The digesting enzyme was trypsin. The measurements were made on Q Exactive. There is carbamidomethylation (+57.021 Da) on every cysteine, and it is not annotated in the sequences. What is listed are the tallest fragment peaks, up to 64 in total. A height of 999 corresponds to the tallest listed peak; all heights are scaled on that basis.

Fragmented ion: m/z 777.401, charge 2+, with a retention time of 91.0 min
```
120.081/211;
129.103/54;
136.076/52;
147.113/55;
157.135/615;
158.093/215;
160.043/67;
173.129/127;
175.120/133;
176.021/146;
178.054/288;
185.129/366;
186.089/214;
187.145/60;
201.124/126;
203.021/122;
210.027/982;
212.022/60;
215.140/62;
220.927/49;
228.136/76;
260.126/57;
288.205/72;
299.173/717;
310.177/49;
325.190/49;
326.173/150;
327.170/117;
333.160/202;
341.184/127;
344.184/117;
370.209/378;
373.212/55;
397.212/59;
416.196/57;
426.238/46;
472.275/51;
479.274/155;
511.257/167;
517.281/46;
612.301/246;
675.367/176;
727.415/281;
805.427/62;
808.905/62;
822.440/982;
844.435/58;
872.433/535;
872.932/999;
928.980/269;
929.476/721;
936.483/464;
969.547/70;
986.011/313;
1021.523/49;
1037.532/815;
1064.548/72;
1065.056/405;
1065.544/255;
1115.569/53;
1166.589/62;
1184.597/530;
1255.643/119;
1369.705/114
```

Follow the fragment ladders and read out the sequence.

Precursor at m/z 777.401 and 2+, hence neutral mass 1552.787 Da.

y ions read from the C-terminal end; the starting point is water plus a proton (19.018):
y1 147.113: +128.095 = K
y2 310.177: +163.064 = Y
y3 397.212: +87.035 = S
y4 511.257: +114.045 = N
y5 612.301: +101.044 = T
y7 822.440: +210.139 = a gap that may be L/I + P (this step gives no order)
y8 936.483: +114.043 = N
y9 1037.532: +101.049 = T
y10 1184.597: +147.065 = F
y11 1255.643: +71.046 = A
From the final y ion to the whole peptide (MH+): 298.15 = an unread stretch

The b series goes from the N-terminus, and its starting value is a proton (1.007):
b2 185.129: +184.122 = a gap that may be A + L/I (this step gives no order)
b3 299.173: +114.044 = N
b4 370.209: +71.036 = A
b5 517.281: +147.072 = F

Partial sequence: <184.122>NAFTN<210.139>TNSYK.

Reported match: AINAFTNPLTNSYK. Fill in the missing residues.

Gap 184.122 -> AI (184.121)
Gap 210.139 -> PL (210.137)
Its calculated mass is 1552.789 Da, and the precursor gives 1552.787.

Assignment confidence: secure, 99%
Ion assignments: 120.081 = immonium F; 129.103 = y1-H2O; 136.076 = immonium Y; 147.113 = y1; 157.135 = a2; 158.093 = int(NA-CO); 185.129 = b2; 186.089 = int(NA); 187.145 = int(LT-CO); 215.140 = int(LT); 228.136 = int(IN); 299.173 = b3; 310.177 = y2; 325.190 = int(NPL); 333.160 = int(NAF); 370.209 = b4; 397.212 = y3; 426.238 = int(TNPL); 511.257 = y4; 517.281 = b5; 612.301 = y5; 822.440 = y7; 936.483 = y8; 1037.532 = y9; 1166.589 = y10-H2O; 1184.597 = y10; 1255.643 = y11